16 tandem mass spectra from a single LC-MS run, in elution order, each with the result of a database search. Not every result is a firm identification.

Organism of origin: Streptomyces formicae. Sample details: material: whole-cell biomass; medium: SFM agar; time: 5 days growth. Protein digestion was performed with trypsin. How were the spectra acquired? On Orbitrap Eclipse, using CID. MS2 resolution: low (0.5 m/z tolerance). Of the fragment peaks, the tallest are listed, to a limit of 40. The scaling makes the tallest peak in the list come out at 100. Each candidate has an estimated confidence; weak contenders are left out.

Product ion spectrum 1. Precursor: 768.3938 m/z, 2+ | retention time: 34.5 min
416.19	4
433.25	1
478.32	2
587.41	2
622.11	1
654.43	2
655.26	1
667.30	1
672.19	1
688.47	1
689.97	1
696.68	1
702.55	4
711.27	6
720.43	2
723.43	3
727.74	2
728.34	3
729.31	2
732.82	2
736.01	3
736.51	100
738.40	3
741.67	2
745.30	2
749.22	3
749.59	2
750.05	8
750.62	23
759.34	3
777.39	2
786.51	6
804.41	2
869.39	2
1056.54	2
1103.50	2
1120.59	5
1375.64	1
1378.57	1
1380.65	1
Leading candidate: [+304.2071]-QSM[+15.9949]PVQEPGSR, 90%
Precursor error: -0.3 ppm
Annotated peaks:
y4: 416.19
a4: 736.51
precursor-H2O²⁺: 759.34
y8: 869.39
b7: 1120.59

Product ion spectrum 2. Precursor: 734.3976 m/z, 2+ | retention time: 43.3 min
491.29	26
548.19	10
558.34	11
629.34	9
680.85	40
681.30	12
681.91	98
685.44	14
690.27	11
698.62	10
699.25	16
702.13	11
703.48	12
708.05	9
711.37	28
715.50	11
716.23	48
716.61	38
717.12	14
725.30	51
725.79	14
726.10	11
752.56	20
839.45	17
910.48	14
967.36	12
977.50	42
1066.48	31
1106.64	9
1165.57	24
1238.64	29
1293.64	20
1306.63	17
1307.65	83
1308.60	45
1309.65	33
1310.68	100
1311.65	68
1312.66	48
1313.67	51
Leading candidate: [+304.2071]-GEGYQAGVVQR, 99%
Precursor error: +0.3 ppm
Annotated peaks:
b2: 491.29
b3: 548.19
y5: 558.34
y6: 629.34
b4: 711.37
precursor-H2O²⁺: 725.30
b5: 839.45
b6: 910.48
b7: 967.36
y9: 977.50
b8: 1066.48
y10: 1106.64
b9: 1165.57
b10: 1293.64

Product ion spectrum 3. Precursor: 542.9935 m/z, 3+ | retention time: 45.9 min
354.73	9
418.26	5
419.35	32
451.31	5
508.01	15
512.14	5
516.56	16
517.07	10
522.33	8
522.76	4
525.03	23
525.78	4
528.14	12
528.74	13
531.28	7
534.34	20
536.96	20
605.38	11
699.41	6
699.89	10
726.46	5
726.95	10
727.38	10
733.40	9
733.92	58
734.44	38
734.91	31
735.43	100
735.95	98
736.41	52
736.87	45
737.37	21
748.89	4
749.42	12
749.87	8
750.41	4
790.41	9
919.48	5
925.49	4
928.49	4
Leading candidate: [+304.2071]-IAATEETK[+304.2071]R, 90%
Precursor error: -0.7 ppm
Annotated peaks:
y3²⁺: 354.73
b1: 418.26
y4²⁺: 419.35
b6-H2O²⁺: 451.31
y6²⁺: 534.34
precursor-H2O³⁺: 536.96
y8²⁺: 605.38
b8²⁺: 727.38
b5: 790.41
b6: 919.48

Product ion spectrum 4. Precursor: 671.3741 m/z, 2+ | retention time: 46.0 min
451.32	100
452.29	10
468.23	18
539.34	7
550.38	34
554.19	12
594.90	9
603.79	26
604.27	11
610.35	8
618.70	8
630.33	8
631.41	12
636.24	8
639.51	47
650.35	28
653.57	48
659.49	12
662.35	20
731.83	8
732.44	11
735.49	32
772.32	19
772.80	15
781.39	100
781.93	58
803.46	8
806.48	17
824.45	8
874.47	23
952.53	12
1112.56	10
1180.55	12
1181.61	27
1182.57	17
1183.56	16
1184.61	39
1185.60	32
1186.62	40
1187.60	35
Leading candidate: [+304.2071]-YAATIQSQR, 90%
Precursor error: -2.7 ppm
Annotated peaks:
b1: 468.23
b2: 539.34
b3: 610.35
y5: 631.41
precursor-H2O²⁺: 662.35
y6: 732.44
y7: 803.46
b5-H2O: 806.48
b5: 824.45
y8: 874.47
b6: 952.53

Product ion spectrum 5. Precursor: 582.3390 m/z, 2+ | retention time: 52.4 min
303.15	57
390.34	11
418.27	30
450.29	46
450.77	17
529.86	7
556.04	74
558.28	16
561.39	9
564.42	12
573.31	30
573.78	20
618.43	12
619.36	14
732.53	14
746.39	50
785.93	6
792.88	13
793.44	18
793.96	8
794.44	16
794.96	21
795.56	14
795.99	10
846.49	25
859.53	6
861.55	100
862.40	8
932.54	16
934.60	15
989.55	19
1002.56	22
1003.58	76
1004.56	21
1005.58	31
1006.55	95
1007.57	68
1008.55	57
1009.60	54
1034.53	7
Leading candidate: [+304.2071]-ISNIEAGR, 99%
Precursor error: +0.3 ppm
Annotated peaks:
y3: 303.15
a1: 390.34
b1: 418.27
precursor-H2O²⁺: 573.31
b3: 619.36
b4: 732.53
y7: 746.39
b5: 861.55
b5 M+1: 862.40
b6: 932.54
b7: 989.55

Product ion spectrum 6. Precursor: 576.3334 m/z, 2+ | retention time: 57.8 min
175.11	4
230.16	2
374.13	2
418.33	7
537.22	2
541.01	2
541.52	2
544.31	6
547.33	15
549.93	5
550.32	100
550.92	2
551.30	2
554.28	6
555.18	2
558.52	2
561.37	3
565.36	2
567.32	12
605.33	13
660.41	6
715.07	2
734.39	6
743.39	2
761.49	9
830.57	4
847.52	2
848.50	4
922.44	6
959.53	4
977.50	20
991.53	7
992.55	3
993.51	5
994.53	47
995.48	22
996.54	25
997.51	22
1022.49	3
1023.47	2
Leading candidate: [+304.2071]-LELTSER, 99%
Precursor error: +0.4 ppm
Annotated peaks:
y1: 175.11
y3-NH3: 374.13
b1: 418.33
b2: 547.33
precursor-H2O²⁺: 567.32
y5: 605.33
b3: 660.41
y6: 734.39
b4: 761.49
b5-H2O: 830.57
b5: 848.50
b6-H2O: 959.53
b6: 977.50

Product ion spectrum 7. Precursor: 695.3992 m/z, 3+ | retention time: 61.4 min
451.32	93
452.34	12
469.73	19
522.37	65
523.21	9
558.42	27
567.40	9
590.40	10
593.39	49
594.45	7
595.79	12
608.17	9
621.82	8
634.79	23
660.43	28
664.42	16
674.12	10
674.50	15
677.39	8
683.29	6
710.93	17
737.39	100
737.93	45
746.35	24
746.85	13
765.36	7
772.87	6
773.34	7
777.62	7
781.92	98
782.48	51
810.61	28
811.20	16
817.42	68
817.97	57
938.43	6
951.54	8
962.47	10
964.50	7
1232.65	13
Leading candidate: [+304.2071]-AGLATATATAGETAAAK[+304.2071], 90%
Precursor error: -0.6 ppm
Annotated peaks:
y1: 451.32
y1 M+1: 452.34
y2: 522.37
y2 M+1: 523.21
b10-H2O²⁺: 558.42
b10²⁺: 567.40
y3: 593.39
y3 M+1: 594.45
b11²⁺: 595.79
b12²⁺: 660.43
y4: 664.42
b13²⁺: 710.93
b14-H2O²⁺: 737.39
b14²⁺: 746.35
y5: 765.36
b15-H2O²⁺: 772.87
b15²⁺: 781.92
b16²⁺: 817.42
y7: 951.54

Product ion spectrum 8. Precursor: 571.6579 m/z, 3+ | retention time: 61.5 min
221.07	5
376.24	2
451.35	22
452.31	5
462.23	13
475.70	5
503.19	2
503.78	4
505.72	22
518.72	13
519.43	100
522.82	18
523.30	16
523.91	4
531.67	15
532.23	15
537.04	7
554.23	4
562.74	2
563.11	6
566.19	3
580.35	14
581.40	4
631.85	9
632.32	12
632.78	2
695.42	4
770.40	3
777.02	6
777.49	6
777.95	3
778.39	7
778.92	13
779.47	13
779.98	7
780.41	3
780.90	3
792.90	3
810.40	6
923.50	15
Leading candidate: [+304.2071]-ELLEESGAEK[+304.2071], 60%; else other, 40%
Annotated peaks:
y1: 451.35
y1 M+1: 452.31
b6²⁺: 503.19
y7-NH3²⁺ or y7-H2O²⁺: 518.72
a2: 519.43
b7-H2O²⁺: 522.82
b7²⁺: 532.23
y2: 580.35
y2 M+1: 581.40
b9²⁺ or a3: 632.32
y5-H2O: 777.49

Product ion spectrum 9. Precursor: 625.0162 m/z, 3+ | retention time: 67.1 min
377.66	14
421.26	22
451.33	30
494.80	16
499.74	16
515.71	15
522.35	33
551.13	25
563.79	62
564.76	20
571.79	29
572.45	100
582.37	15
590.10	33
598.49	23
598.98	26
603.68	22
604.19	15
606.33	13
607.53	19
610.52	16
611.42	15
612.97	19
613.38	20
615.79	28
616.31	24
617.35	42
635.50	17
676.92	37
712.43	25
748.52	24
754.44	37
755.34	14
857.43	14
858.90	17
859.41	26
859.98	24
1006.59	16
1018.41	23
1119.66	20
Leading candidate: [+304.2071]-LVTGTTELHAELER, 60%; else other, 40%
Annotated peaks:
b7-H2O²⁺: 494.80
y5: 617.35
a5: 748.52
y6: 754.44
y6 M+1: 755.34
b7: 1006.59
b8: 1119.66

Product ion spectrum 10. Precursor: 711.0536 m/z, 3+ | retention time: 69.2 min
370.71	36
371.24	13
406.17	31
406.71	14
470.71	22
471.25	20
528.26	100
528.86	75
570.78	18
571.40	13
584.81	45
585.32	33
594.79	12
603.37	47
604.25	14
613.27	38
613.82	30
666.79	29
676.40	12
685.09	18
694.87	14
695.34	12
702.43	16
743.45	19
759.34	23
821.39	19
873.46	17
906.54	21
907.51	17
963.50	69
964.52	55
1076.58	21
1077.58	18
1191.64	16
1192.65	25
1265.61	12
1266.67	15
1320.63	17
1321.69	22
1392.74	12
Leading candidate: [+304.2071]-AVQHAEDLGYQVEVLR, 99%
Precursor error: -0.2 ppm
Annotated peaks:
b4²⁺: 370.71
b5²⁺: 406.17
b6²⁺: 470.71
b7²⁺: 528.26
b8²⁺: 584.81
b3: 603.37
b3 M+1: 604.25
b9²⁺: 613.27
b10²⁺: 694.87
y6: 743.45
b11²⁺: 759.34
y7: 906.54
y8: 963.50
y9: 1076.58
y9 M+1: 1077.58
y10: 1191.64
y11: 1320.63

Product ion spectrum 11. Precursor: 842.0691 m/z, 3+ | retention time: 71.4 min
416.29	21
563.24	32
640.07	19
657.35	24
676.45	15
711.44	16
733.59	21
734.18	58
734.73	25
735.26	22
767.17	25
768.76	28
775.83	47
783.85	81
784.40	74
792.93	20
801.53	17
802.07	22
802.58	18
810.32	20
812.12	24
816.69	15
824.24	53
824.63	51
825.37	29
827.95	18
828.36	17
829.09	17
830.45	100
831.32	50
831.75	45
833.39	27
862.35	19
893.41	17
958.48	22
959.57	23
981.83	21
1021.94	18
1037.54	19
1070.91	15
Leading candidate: [+304.2071]-EDC[+57.0215]ALGSDEDAVQPGIFGPSR, 90%
Precursor error: -0.7 ppm
Annotated peaks:
y4: 416.29
y5: 563.24
y6: 676.45
y7: 733.59
b11²⁺: 734.18
b12²⁺: 783.85
y16²⁺: 816.69
y8: 830.45
y8 M+1: 831.32
b5: 893.41
y9: 958.48
b16²⁺: 981.83
b7: 1037.54

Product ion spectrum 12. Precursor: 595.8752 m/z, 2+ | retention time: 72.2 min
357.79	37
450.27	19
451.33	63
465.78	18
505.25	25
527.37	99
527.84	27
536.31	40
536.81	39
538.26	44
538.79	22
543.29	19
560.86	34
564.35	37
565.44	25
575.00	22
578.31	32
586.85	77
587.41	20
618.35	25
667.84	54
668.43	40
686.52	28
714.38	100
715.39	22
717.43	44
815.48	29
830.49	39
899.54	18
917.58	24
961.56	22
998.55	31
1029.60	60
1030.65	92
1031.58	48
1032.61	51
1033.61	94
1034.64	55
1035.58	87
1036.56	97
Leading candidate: [+304.2071]-AELVLSVR, 99%
Precursor error: +0.3 ppm
Annotated peaks:
b2: 505.25
precursor-H2O²⁺: 586.85
b3: 618.35
y6: 686.52
b4: 717.43
y7: 815.48
b5: 830.49
b6-H2O: 899.54
b6: 917.58

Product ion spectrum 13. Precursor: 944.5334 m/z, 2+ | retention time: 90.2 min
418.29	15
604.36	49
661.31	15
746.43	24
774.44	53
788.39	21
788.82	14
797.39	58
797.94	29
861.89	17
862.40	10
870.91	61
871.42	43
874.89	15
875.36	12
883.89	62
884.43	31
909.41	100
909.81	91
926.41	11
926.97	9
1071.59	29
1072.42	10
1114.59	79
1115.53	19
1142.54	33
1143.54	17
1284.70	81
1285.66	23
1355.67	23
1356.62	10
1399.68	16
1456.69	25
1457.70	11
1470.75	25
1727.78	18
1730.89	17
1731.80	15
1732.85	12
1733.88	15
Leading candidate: [+304.2071]-LADGLPTGSGWAVLAR, 90%
Precursor error: -0.9 ppm
Annotated peaks:
b1: 418.29
b3: 604.36
b4: 661.31
a5: 746.43
b5: 774.44
b6: 871.42
y11: 1114.59
y11 M+1: 1115.53
y13: 1284.70
y13 M+1: 1285.66
y14: 1399.68
y15: 1470.75

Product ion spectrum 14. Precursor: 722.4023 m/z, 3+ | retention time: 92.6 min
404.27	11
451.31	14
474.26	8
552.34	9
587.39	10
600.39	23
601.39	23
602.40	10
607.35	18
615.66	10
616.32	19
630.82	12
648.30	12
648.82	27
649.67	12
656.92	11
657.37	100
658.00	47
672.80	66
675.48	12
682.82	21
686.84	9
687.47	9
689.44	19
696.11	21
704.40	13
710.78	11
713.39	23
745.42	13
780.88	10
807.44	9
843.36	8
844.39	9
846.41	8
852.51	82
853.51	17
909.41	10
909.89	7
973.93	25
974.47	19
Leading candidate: [+304.2071]-ATVLYPPTMAASAIDLAR, 90%
Precursor error: -1.7 ppm
Annotated peaks:
y4: 474.26
y5: 587.39
y13²⁺: 657.37
b10²⁺: 675.48
b4: 689.44
y7: 745.42
b14²⁺: 846.41
b5: 852.51
b5 M+1: 853.51

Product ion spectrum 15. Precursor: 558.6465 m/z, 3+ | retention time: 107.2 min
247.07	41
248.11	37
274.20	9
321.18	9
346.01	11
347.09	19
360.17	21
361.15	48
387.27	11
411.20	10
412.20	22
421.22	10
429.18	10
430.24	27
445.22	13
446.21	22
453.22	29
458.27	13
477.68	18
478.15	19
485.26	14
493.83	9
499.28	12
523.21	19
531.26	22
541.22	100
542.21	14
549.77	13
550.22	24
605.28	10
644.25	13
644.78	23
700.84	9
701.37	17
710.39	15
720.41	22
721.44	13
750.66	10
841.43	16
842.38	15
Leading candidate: [+304.2071]-YLEMLDFALVR, 90%
Precursor error: -0.4 ppm
Annotated peaks:
y2: 274.20
y6²⁺: 361.15
y3: 387.27
y4: 458.27
b5²⁺: 478.15
y5: 605.28
b8²⁺: 644.25
b9²⁺: 700.84
b3: 710.39
y6: 720.41
y6 M+1: 721.44
b10²⁺: 750.66
b4: 841.43

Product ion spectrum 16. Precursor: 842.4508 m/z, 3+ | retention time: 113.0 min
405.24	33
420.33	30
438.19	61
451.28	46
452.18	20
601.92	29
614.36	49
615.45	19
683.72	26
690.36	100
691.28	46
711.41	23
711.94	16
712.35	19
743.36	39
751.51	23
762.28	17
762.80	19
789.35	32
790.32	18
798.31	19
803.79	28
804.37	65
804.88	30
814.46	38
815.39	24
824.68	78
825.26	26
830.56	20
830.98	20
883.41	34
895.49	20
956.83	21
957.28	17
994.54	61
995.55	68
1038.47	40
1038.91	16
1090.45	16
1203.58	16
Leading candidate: [+304.2071]-NGTLAAAGELYGTTSAEYK[+304.2071], 90%
Precursor error: -0.0 ppm
Annotated peaks:
y1: 451.28
b10²⁺: 601.92
y2: 614.36
y2 M+1: 615.45
b11²⁺: 683.72
b4: 690.36
b4 M+1: 691.28
b12²⁺: 711.94
y3: 743.36
b13²⁺: 762.80
y4: 814.46
b17²⁺: 956.83
b18²⁺: 1038.47